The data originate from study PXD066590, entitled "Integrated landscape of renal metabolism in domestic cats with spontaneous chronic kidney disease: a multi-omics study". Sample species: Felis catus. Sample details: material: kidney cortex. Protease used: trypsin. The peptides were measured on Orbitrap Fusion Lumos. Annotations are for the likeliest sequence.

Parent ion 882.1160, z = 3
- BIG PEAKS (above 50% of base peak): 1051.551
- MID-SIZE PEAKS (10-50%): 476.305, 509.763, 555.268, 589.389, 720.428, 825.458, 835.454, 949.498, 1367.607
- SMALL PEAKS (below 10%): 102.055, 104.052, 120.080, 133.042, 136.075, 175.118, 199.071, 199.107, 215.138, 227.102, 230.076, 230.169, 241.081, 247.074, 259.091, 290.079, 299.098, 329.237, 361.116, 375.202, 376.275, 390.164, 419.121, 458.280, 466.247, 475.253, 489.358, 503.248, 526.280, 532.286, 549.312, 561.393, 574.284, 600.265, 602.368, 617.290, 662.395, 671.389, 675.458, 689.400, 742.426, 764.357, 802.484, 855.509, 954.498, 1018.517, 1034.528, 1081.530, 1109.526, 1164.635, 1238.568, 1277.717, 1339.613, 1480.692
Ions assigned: y1 +R = 175.118 | y4 +NFI = 549.312 | y5 +L = 662.395 | y6 +Y = 825.458 | y7 +E = 954.498 | y8 +P = 1051.551 | y8++ = 526.280 | y9 +I = 1164.635 | y10 +L = 1277.717 | b1 +[TMT6plex]-V = 329.237 | b2 +F = 476.305 | b3 +I = 589.389 | b4 +M = 720.428 | b5 +D = 835.454 | b6 +N = 949.498 | b7 +C[Carbamidomethyl] = 1109.526 | b8 +E = 1238.568 | b9 +E = 1367.607 | b10 +L = 1480.692 | y4-NH3 = 532.286 | y8-NH3 = 1034.528 | a3 = 561.393 | a7 = 1081.530 | a9 = 1339.613 | int(PE-CO) = 199.107 | int(PE) = 227.102 | int(DN) = 230.076 | int(EE-H2O) = 241.081 | int(MD) = 247.074 | int(EE) = 259.091 | int(C[Carbamidomethyl]E) = 290.079 | int(MDN) = 361.116 | int(LNF) = 375.202 | int(PEY) = 390.164 | int(C[Carbamidomethyl]EE) = 419.121 | int(IPEY) = 503.248 | int(PEYLN) = 617.290 | int(PEYLNF) = 764.357 | E immonium = 102.055 | M immonium = 104.052 | F immonium = 120.080 | C(cam) immonium = 133.042 | Y immonium = 136.075 | cleaved tag = 230.169
Plausible peptides:
1. [TMT6plex]-VFIMDNC[Carbamidomethyl]EELIPEYLNFIR | 0.99
Theoretical neutral mass: 2643.3280 Da
Matched intensity: 81%
Bonds covered: 16 of 18
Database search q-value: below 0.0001
Organism: Felis catus
Order taken from the database: N16-I18